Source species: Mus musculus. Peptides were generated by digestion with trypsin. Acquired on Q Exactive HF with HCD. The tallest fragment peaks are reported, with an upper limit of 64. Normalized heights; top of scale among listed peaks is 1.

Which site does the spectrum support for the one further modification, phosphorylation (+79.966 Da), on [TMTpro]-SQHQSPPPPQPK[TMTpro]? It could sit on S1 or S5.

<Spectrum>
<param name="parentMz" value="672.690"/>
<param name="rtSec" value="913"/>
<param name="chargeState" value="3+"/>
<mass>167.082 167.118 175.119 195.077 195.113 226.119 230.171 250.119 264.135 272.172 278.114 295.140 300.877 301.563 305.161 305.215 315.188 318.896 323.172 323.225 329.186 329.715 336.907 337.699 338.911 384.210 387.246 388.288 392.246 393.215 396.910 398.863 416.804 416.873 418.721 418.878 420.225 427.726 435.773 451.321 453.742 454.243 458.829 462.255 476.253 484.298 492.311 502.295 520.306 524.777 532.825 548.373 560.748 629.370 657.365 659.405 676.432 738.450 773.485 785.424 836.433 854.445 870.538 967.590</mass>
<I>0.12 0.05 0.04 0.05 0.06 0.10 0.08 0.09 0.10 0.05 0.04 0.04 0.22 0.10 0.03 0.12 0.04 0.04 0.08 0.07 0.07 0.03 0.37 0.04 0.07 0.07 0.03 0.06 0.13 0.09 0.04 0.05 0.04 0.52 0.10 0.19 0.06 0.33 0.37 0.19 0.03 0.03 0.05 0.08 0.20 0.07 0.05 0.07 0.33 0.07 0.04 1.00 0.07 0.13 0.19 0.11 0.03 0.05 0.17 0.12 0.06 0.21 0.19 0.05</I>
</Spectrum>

b1 at 392.246, b2 at 520.306 and b3 at 657.365 will fit S5 but will not fit S1. Result: site S5, [TMTpro]-SQHQS[Phospho]PPPPQPK[TMTpro].

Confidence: 99%
Peak assignments:
451.32 y1
548.37 y2
676.43 y3
773.49 y4
387.25 y4++
870.54 y5
435.77 y5++
967.59 y6
484.30 y6++
532.83 y7++
392.25 b1
520.31 b2
657.37 b3
329.19 b3++
785.42 b4
393.22 b4++
659.41 y3-NH3
502.30 b2-H2O
384.21 b4-H2O++
854.45 b5-H3PO4
427.73 b5-H3PO4++
476.25 b6-H3PO4++
524.78 b7-H3PO4++
492.31 a2
629.37 a3
167.12 internal-PP-CO
195.11 internal-PP
226.12 internal-PQ
323.17 internal-PPQ
420.23 internal-PPPQ
305.22 tag ion